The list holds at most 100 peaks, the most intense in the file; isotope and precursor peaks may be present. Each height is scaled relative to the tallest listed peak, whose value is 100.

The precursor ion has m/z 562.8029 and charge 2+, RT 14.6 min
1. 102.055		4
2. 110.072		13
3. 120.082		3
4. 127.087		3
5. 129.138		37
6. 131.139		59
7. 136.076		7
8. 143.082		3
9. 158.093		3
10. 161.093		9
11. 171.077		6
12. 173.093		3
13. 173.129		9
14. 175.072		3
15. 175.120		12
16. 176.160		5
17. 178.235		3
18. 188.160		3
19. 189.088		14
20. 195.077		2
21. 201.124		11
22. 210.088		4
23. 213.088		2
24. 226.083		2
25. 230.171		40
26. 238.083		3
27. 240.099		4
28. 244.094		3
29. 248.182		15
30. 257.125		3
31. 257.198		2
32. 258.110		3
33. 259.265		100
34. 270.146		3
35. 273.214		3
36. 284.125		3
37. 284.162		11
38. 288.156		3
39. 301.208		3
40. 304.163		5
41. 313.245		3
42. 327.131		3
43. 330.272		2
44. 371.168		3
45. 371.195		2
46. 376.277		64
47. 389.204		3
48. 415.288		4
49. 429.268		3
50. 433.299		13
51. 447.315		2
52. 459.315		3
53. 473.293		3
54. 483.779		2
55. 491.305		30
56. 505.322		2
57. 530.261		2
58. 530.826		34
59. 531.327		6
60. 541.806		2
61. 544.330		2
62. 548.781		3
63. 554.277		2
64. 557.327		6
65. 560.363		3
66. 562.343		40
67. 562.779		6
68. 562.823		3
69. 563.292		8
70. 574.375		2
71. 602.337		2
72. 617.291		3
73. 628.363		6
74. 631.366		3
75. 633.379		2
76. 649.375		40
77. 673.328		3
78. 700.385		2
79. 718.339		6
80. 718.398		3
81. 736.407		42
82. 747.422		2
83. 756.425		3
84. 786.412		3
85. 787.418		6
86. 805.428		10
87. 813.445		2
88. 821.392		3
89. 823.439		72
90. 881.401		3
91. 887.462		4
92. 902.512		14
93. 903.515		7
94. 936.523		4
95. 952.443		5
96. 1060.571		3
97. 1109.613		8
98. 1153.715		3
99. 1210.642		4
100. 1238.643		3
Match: TSISSSADK(tmt) (99%)
Modified residues: a TMT 6/10/11-plex tag on K9; Intensity explained: 48%; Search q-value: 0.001; From protein: Glucose-6-phosphate 1-dehydrogenase (zwf, P54547); Protein positions: 63-71; Observed mass: 1123.591 Da
Matched peaks:
mz,ion
823.439,y6
376.277,y1
131.139,tag reporter
736.407,y5
649.375,y4
230.171,cleaved tag
129.138,tag reporter
491.305,y2
189.088,b2
284.162,b3-H2O
805.428,y6-H2O
161.093,a2
171.077,b2-H2O
936.523,y7
270.146,internal-SIS-H2O
389.204,b4
288.156,internal-SIS
718.398,y5-H2O
473.293,y2-H2O
631.366,y4-H2O
544.330,y3-H2O
371.195,b4-H2O

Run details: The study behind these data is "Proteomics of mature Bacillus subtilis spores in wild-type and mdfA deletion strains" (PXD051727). The sample was prepared from Bacillus subtilis PY79. Experimental condition: strain: PY79; material: mature spores; extract: high pH reversed-phase peptide fraction; fraction: 1. The sample was digested using trypsin. Recorded on Orbitrap Fusion.